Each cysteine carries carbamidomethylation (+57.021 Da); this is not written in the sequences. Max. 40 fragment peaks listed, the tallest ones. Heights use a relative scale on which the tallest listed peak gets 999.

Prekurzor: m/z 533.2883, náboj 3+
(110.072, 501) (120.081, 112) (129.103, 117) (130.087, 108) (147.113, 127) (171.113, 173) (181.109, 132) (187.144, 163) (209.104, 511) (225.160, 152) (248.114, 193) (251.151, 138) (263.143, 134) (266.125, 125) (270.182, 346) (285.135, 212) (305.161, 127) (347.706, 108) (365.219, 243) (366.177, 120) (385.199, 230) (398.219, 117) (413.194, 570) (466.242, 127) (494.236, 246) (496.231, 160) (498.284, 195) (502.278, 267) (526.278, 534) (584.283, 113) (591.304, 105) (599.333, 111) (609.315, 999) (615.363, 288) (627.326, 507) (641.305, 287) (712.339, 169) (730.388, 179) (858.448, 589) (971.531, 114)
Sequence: HAGFLTIGADLHFAK (secure, 99%)
Mods: none | Chemical formula: C75H112N20O19 | Theoretical neutral mass: 1596.8413 Da | Explained intensity: 78% | Backbone bonds with an ion: 11 of 14 | Protein match: Phospholipid transfer protein (PLTP, P55058) | Precursor neutral mass: 1596.843 Da | Order not fixed by the main ion series: H1-A2, G8-A9, F13-A14
Fragment matches:
110.07 immonium H
120.08 immonium F
129.10 y1-H2O
130.09 y1-NH3
147.11 y1
171.11 IG internal
181.11 a2
209.10 b2
248.11 b3-H2O
251.15 LH internal
266.13 b3
285.14 HF internal
305.16 b6-H2O^2
365.22 y3
366.18 DLH internal
385.20 a4
398.22 LHF internal
413.19 b4
498.28 a5
502.28 y4
526.28 b5
599.33 a6
609.32 b6-H2O
615.36 y5
627.33 b6
730.39 y6
858.45 y8
971.53 y9

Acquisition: Source organism: Homo sapiens. Fragmentation was carried out by HCD.